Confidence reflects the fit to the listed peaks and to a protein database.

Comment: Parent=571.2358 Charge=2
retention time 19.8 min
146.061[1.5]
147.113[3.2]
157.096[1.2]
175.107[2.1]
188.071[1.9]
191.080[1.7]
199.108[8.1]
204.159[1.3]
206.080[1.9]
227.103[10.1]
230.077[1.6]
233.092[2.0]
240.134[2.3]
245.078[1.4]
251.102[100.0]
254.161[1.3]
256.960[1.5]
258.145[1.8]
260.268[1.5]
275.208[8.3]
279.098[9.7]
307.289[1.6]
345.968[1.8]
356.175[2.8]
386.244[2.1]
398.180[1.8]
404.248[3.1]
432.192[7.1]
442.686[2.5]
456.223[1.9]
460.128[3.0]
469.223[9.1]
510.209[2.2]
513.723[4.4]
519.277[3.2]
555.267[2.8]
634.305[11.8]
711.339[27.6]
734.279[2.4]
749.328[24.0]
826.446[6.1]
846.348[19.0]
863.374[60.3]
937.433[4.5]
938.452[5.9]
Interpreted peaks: 147.113 -> y1; 275.208 -> y2; 404.248 -> y3; 519.277 -> y4; 634.305 -> y5; 749.328 -> y6; 863.374 -> y7; 432.192 -> y7²⁺; 513.723 -> y8²⁺; 279.098 -> b2; 386.244 -> y3-H2O; 846.348 -> y7-NH3; 251.102 -> a2; 230.077 -> int(ND); 240.134 -> int(EK-H2O); 245.078 -> int(DE); 258.145 -> int(EK); 460.128 -> int(NDDD)
Likeliest peptide: DYNDDDEKK 99%
Modifications: none | Chemical formula: C46H68N12O22 | Error: -0.1 ppm | Share of listed intensity explained: 71% | Bond coverage: 8 of 8 | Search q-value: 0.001 | Observed mass: 1140.457 Da | Residues whose order the peaks leave open: none

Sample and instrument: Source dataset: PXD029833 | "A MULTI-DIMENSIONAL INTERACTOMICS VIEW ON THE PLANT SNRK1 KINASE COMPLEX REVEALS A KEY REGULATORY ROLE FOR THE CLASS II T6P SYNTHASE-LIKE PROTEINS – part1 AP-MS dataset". This one is from Arabidopsis thaliana. The digesting enzyme was trypsin.